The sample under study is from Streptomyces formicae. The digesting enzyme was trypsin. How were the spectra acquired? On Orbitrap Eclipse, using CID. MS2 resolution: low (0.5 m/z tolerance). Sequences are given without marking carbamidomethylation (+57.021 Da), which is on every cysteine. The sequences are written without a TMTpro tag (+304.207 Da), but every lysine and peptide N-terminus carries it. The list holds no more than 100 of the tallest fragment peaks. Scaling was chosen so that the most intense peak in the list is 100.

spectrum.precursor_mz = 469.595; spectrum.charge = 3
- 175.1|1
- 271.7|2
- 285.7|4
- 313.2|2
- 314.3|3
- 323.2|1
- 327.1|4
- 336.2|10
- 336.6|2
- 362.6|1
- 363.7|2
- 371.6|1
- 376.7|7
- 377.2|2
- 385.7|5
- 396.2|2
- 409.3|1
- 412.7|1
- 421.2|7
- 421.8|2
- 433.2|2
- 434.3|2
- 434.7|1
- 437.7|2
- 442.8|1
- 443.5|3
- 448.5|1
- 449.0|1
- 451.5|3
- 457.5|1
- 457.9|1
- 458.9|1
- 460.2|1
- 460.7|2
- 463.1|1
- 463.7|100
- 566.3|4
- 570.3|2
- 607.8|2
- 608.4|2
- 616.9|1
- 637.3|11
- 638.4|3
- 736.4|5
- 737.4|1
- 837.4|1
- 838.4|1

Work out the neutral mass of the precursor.
It comes to 1405.763 Da, via (m/z − 1.00728) × 3.

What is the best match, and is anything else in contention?
AGHTVAVYER
Reliability: 99%

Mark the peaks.
285.7 b(3) 2+, 336.2 b(4) 2+, 376.7 b(5)-H2O 2+, 385.7 b(5) 2+, 421.2 b(6) 2+, 433.2 b(2), 463.7 parent-H2O 3+, 566.3 y(4), 607.8 b(9)-H2O 2+, 637.3 y(5), 638.4 y(5) isotope, 736.4 y(6), 737.4 y(6) isotope

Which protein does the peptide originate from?
Glutamate synthase subunit beta (J4032_26290, A0ABY3WS64), residues 166 to 175 (other genes whose proteins hold it: 1).

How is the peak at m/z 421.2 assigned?
m/z 421.2 represents b(6) 2+, namely the first 6 residues (AGHTVA), charge 2+.

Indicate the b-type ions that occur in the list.
b2, b3, b4, b5 and b6.

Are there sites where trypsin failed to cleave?
None present.